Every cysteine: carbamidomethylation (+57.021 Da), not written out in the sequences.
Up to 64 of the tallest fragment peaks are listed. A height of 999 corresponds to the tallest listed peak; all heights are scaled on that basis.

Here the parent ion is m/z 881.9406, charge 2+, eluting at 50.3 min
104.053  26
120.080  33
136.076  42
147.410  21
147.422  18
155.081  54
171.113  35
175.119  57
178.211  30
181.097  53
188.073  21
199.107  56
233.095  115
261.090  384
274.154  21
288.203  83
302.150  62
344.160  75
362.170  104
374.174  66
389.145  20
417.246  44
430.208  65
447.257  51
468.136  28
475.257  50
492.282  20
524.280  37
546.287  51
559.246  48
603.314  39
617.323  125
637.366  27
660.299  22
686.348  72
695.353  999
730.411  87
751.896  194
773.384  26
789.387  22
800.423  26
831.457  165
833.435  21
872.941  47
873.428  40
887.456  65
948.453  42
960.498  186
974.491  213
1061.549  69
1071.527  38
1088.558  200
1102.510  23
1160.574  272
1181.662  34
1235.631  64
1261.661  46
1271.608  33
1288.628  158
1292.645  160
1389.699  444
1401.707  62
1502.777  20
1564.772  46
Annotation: 175.119: y1+ +R, 524.280: y4+ +SYV, 637.366: y5+ +L, 800.423: y6+ +Y, 887.456: y7+ +S, 974.491: y8+ +S, 1160.574: y9+ +W, 1288.628: y10+ +Q, 1401.707: y11+ +L, 1564.772: y12+ +Y, 199.107: b2+ +PT, 362.170: b3+ +Y, 475.257: b4+ +L, 603.314: b5+ +Q, 789.387: b6+ +W, 1271.608: y10-NH3+, 181.097: b2-H2O+, 344.160: b3-H2O+, 171.113: a2+, 447.257: a4+, 872.941: precursor-H2O++, 873.428: precursor-NH3++, 136.076: imm Y
Candidates:
* PTYLQWSSYLSYVR (confident, 99%)
Modifications: none | Mass error: -3.4 ppm | Intensity explained: 27% | Cleavages seen: 10 of 13 | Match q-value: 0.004 | Residues whose order the peaks leave open: P1-T2, S11-V13

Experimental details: Recorded for this sample: run type: standard; material: synthetic tryptic peptide pool. Precursors were fragmented using HCD; instrument: Orbitrap Fusion ETD. Source: synthetic peptides.